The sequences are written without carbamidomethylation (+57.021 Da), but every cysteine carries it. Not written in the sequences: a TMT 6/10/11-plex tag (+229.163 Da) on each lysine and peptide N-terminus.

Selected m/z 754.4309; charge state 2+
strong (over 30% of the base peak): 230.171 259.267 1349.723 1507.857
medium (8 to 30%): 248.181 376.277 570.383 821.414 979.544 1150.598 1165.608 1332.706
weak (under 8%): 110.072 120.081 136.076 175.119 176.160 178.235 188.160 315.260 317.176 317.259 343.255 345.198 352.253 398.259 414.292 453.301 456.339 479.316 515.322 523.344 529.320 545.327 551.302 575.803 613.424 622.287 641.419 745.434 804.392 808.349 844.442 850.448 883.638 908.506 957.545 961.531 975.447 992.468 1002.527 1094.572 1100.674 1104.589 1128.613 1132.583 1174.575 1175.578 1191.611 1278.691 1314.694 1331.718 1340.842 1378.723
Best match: no reliable match
Observed mass: 1506.847 Da

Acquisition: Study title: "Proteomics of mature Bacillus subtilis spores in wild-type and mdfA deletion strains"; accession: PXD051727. Source organism: Bacillus subtilis PY79. Experimental condition: strain: PY79; material: mature spores; extract: high pH reversed-phase peptide fraction; fraction: 6. Proteolysis was carried out with trypsin. Spectra from Orbitrap Fusion.